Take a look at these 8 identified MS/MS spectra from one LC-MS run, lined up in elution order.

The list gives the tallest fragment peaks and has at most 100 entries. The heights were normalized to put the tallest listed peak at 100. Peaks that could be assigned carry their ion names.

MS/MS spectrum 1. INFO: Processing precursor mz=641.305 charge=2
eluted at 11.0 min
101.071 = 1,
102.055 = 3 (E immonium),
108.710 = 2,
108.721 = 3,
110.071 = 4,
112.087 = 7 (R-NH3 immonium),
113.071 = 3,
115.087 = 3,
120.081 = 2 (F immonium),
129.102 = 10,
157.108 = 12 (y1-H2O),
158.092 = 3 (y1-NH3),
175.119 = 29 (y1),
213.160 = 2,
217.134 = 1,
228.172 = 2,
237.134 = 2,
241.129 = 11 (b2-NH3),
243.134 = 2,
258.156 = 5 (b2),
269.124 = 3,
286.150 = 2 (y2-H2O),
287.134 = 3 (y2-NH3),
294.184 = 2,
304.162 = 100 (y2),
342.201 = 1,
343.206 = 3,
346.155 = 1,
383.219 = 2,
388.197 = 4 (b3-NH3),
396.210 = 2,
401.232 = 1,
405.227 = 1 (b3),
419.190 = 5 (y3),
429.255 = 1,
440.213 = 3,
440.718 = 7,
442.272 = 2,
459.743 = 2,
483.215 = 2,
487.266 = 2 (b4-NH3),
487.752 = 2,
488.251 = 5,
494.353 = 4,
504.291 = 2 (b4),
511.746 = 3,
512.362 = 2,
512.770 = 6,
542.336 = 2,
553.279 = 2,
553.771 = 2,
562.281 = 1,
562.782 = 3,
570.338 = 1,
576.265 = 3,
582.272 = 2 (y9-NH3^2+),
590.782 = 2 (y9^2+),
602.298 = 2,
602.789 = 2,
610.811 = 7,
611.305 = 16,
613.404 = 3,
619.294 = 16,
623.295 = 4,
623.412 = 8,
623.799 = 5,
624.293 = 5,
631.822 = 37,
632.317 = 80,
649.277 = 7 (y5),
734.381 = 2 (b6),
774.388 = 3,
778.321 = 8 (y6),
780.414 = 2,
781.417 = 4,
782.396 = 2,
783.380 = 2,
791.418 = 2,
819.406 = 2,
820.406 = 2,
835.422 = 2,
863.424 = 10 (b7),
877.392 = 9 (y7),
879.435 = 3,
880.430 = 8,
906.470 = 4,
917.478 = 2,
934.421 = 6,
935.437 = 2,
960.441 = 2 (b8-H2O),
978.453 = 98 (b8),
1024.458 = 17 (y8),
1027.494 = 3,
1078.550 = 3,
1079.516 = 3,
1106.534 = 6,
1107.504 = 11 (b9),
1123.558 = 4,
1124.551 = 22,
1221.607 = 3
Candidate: TRFVETEDER, 90%
Theoretical neutral mass: 1280.5997 Da | Matched intensity: 49% | Protein's organism: Akkermansia muciniphila

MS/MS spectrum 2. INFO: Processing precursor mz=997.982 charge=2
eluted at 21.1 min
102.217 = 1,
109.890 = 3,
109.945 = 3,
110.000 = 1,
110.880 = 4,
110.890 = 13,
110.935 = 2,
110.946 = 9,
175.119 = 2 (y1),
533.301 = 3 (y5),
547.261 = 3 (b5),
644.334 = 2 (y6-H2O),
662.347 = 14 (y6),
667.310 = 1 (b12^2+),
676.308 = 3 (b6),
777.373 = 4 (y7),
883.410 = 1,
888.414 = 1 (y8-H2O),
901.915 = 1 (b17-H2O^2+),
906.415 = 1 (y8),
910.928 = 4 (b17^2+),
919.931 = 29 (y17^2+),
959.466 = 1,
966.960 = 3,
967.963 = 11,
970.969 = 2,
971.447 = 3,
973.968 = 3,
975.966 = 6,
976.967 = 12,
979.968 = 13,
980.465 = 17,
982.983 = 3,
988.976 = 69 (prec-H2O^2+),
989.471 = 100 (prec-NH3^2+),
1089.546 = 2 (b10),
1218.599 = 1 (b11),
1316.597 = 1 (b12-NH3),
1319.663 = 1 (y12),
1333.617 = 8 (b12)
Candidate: RGGFEEIGSREDELTGSR, 90%
Theoretical neutral mass: 1993.9453 Da | Matched intensity: 69% | Protein's organism: Akkermansia muciniphila

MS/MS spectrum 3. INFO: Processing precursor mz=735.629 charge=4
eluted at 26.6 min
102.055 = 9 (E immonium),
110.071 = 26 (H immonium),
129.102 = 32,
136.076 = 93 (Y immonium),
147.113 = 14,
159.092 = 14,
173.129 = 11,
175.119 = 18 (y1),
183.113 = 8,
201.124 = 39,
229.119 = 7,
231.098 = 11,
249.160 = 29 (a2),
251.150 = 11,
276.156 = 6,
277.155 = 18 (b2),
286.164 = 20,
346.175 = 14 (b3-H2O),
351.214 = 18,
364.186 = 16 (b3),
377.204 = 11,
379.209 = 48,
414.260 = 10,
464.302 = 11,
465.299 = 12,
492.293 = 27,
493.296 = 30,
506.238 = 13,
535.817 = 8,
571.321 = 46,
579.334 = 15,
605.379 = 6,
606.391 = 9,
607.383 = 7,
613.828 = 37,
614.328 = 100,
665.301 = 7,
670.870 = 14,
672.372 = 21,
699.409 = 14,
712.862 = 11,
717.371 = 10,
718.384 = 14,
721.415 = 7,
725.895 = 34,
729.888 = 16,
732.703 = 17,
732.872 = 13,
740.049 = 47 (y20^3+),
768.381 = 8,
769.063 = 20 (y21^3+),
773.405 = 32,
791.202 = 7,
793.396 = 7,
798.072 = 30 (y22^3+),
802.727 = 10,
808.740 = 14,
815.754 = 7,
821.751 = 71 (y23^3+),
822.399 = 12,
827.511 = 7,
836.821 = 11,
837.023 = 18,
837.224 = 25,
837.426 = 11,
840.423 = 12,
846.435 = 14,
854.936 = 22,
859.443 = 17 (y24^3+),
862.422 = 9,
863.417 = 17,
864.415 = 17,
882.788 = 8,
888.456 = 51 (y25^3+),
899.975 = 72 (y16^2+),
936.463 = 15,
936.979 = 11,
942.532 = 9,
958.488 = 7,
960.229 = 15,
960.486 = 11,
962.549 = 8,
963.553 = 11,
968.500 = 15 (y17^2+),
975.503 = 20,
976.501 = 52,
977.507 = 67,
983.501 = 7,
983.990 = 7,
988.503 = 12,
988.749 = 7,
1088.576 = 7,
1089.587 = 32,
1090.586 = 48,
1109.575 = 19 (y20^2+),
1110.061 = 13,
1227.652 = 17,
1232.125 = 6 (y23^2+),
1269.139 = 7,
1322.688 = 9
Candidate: LYSIASSPNAHPEQVHLCVGAVRYTAR, 90%
Theoretical neutral mass: 2938.4872 Da | Matched intensity: 29% | Protein's organism: Akkermansia muciniphila

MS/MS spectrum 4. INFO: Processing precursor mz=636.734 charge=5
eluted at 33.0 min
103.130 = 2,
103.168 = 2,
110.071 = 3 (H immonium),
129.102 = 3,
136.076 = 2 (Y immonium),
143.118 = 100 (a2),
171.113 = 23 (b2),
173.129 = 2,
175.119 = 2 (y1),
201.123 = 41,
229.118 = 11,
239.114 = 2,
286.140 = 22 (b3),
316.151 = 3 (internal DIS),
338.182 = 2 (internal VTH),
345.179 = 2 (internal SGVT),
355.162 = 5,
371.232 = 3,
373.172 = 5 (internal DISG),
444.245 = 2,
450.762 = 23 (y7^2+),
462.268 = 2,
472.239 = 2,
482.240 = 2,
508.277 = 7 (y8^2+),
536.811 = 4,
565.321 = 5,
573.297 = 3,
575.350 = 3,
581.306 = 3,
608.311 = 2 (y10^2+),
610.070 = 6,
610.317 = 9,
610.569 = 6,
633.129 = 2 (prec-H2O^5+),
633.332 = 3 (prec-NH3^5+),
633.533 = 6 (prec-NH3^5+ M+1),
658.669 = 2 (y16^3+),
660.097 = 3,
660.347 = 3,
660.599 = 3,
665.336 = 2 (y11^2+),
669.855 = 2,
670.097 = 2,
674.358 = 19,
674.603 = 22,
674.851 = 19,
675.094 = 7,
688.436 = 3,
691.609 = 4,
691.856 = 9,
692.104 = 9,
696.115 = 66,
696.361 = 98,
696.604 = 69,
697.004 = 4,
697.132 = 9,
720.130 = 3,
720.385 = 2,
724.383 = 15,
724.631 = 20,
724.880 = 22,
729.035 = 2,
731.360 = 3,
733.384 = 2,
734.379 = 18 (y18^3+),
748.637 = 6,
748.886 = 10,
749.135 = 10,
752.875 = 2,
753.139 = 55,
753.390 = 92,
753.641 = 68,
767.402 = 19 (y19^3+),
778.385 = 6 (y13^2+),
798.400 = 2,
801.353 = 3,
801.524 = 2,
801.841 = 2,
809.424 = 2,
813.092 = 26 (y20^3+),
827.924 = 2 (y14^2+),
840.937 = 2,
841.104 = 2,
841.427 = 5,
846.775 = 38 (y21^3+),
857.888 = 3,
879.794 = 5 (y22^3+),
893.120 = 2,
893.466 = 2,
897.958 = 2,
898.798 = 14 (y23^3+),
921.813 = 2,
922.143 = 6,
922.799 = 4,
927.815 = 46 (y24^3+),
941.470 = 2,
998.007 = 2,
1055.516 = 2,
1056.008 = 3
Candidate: GIDISGVTHVINYRVPENAEDYVHRIGR, 99%
Theoretical neutral mass: 3178.6272 Da | Matched intensity: 32% | Protein's organism: Akkermansia muciniphila

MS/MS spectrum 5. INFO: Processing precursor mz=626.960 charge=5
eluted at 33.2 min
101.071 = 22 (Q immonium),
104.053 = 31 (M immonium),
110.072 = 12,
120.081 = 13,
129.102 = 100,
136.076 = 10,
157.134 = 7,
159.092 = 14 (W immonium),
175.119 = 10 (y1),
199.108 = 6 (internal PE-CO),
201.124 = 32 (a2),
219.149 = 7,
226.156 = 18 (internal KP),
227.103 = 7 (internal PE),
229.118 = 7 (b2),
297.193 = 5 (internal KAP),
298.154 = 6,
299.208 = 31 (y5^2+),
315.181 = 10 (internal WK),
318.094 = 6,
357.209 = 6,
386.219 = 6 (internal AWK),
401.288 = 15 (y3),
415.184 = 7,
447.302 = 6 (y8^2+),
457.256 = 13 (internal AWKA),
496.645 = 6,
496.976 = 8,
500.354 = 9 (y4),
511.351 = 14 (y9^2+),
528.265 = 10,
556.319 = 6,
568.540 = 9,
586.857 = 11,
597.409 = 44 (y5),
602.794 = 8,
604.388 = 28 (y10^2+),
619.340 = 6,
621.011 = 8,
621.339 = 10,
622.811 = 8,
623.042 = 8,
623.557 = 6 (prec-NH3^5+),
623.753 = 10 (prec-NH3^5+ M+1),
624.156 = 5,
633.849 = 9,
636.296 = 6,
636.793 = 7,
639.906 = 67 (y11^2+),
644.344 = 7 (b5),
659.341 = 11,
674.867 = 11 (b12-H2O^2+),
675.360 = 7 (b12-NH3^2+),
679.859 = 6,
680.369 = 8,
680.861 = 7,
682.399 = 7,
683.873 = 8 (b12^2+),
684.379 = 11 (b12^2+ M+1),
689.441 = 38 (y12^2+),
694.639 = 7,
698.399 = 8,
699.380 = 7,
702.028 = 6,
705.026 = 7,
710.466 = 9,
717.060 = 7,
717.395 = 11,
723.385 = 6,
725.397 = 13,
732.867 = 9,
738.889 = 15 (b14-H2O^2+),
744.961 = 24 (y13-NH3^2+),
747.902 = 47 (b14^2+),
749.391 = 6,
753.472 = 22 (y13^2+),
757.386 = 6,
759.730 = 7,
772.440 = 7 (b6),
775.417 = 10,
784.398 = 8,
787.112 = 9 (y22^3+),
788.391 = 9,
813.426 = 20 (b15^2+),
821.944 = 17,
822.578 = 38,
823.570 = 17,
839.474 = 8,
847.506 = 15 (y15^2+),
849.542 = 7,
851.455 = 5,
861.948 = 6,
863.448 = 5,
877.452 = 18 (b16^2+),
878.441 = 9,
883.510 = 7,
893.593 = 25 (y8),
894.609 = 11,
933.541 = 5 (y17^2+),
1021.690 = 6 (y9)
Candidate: DLKTWKPLGPETAGMQVAWKAPKPVLLR, 99%
Theoretical neutral mass: 3129.7525 Da | Matched intensity: 54% | Protein's organism: Akkermansia muciniphila

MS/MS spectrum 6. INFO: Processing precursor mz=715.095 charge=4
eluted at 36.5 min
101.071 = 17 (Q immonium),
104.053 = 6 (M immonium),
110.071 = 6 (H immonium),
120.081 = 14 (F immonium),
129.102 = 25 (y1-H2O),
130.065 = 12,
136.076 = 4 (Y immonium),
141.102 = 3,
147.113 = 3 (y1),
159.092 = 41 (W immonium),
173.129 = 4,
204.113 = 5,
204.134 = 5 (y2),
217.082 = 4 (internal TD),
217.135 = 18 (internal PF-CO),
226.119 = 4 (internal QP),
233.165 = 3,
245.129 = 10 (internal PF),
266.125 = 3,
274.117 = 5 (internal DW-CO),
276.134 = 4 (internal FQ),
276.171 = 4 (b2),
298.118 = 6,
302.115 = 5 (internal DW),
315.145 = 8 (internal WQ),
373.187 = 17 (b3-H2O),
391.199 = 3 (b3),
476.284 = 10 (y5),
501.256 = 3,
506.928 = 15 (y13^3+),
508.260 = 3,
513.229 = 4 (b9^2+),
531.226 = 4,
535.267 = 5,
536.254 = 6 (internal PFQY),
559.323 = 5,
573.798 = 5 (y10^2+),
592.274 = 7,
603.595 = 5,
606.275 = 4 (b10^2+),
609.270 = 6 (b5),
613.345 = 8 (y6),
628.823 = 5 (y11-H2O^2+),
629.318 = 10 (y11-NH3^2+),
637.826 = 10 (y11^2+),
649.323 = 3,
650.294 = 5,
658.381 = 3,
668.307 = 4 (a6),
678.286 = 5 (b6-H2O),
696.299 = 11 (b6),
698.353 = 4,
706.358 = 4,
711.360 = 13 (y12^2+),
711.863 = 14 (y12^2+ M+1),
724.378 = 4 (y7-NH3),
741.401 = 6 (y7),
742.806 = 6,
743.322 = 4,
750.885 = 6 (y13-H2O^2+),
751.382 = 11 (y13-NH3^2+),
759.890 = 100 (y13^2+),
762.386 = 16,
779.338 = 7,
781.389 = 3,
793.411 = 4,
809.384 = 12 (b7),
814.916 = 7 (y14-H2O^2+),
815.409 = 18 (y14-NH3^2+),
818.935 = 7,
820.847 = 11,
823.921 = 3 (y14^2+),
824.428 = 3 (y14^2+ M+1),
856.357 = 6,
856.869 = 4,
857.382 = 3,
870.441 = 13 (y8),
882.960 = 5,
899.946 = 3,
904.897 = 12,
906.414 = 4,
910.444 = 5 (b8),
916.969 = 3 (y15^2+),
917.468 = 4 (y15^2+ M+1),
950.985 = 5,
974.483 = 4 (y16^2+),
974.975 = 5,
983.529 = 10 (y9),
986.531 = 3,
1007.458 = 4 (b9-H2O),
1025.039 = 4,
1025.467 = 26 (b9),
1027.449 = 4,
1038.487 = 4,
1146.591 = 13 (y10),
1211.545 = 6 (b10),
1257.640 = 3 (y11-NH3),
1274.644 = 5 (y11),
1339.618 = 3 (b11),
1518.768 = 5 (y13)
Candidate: FKDSMSITDWQPFQYLEQHGSKGK, 99%
Theoretical neutral mass: 2856.3541 Da | Matched intensity: 74% | Protein's organism: Akkermansia muciniphila
Likely interfering peptide: AGHTEATIDLVRMAGLQPAGVCCEIMKEDGTMAR, 5+, precursor 715.74. Ions: b3 266.125, y5 535.267, y6 650.294, y7 779.338, b8 781.389

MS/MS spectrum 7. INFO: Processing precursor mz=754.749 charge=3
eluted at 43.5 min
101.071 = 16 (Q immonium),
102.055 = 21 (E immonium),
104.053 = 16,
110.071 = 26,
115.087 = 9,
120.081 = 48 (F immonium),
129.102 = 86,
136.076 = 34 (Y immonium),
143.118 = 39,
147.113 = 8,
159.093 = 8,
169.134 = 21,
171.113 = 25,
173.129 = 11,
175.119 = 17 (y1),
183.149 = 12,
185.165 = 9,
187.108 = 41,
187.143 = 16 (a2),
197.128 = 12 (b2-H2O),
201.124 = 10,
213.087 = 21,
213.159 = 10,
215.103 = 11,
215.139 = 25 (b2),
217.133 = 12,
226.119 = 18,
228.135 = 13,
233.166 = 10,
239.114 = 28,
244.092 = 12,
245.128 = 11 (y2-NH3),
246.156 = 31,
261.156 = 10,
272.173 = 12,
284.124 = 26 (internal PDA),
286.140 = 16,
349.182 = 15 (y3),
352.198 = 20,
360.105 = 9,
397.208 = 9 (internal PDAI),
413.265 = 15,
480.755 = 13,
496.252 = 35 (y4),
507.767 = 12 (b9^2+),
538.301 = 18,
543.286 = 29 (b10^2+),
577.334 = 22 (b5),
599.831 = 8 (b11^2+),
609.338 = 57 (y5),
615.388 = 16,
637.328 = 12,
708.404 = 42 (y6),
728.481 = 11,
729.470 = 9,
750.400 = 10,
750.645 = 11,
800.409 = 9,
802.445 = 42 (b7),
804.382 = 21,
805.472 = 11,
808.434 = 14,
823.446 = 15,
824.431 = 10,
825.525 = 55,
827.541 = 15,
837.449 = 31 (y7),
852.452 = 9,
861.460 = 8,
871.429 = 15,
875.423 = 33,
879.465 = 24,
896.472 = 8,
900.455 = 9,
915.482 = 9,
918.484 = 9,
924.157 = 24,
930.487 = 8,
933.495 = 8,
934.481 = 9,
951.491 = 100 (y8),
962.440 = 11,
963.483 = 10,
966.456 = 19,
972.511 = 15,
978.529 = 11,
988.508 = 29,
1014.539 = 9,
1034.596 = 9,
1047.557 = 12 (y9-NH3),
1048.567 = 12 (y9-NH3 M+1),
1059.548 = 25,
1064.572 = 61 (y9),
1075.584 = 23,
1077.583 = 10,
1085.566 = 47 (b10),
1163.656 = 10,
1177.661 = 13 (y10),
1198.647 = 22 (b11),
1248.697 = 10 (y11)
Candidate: LTYKAPQPDAIINEVIFSSR, 90%
Theoretical neutral mass: 2261.2056 Da | Matched intensity: 41% | Protein's organism: Akkermansia muciniphila

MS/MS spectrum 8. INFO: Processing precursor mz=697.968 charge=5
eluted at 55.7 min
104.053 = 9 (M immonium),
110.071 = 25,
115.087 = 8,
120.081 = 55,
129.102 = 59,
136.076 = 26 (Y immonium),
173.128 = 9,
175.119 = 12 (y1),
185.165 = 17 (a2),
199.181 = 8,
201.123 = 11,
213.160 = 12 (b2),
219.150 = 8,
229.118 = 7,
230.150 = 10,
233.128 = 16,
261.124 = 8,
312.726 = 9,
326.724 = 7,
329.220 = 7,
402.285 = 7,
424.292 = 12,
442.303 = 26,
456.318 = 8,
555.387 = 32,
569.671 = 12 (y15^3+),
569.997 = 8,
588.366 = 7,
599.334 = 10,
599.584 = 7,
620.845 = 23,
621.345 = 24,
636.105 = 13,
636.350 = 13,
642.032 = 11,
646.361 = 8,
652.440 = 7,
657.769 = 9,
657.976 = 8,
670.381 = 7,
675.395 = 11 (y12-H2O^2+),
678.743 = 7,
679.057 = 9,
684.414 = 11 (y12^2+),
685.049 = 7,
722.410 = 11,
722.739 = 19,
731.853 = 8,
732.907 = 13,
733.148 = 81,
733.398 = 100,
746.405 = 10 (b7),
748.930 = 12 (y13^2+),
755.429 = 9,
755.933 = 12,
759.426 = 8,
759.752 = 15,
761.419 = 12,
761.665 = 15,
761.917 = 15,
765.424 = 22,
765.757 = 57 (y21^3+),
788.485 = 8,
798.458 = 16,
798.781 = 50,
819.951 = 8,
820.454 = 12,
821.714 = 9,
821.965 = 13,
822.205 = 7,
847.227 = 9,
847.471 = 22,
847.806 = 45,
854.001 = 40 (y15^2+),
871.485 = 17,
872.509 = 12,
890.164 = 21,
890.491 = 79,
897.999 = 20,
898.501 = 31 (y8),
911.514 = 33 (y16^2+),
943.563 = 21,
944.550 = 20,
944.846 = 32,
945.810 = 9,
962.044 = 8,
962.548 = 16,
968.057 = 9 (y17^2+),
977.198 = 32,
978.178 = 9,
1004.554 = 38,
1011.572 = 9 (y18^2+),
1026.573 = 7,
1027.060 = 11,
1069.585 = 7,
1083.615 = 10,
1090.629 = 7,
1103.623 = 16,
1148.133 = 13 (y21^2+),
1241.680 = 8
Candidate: IVYAAIDMANEGTDSIDPLEVITRAIENAKPR, 90%
Theoretical neutral mass: 3484.7872 Da | Matched intensity: 18% | Protein's organism: Akkermansia muciniphila
Likely interfering peptide: VTKLLPYGAFVELEKGVEGLVHVSELSWVKR, 5+, precursor 697.40. Ions: b2 201.123, b3 329.220, y3 402.285, b4 442.303, b5 555.387, y4 588.366, b6 652.440, b9 943.563, y8 1004.554, b10 1090.629, y9 1103.623

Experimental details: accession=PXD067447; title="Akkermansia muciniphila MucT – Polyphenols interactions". The sample is from Akkermansia muciniphila ATCC BAA-835. Conditions of this sample: strain: MucT (ATCC BAA-835); material: cells; medium: basal medium; treatment: vehicle control; time: 21 h. Proteolysis: trypsin. Instrument: Orbitrap Exploris 480 (fragmentation by HCD).